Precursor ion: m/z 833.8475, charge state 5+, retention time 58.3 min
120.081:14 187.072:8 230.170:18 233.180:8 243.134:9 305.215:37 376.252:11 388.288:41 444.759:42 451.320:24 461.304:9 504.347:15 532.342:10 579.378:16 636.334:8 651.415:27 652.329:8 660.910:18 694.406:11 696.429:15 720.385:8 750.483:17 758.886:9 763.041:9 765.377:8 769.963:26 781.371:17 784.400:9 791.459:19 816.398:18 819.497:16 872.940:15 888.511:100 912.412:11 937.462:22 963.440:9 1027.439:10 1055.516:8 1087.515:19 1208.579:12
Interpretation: (tmtpro)-AM(ox)EEMNGK(tmtpro)DLEGENIEIVFAK(tmtpro)PPDQK(tmtpro) (65%); or (tmtpro)-AMEEM(ox)NGK(tmtpro)DLEGENIEIVFAK(tmtpro)PPDQK(tmtpro) (30%)
Protein: Heterogeneous nuclear ribonucleoprotein Q (SYNCRIP, O60506)
Organism: Homo sapiens
Measured neutral mass: 4164.201 Da
Peaks accounted for (top candidate): 120.08 immonium F, 187.07 int(EG), 243.13 int(LE), 305.22 whole tag, 376.25 b1, 444.76 y5²⁺, 451.32 y1, 504.35 int(AK(tmtpro)), 579.38 y2, 651.42 int(FAK(tmtpro)), 652.33 b3, 660.91 y6²⁺, 694.41 y3, 696.43 y7²⁺, 750.48 int(VFAK(tmtpro)), 769.96 y8²⁺, 781.37 b4, 791.46 y4, 819.50 y9²⁺, 888.51 y5, 912.41 b5

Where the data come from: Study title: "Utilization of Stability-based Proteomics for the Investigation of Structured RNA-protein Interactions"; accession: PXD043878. organism=Homo sapiens. Recorded for this sample: strain: LNCaP; material: nuclear lysate. The peptides result from digestion with trypsin. How were the spectra acquired? On Orbitrap Exploris 480, using HCD.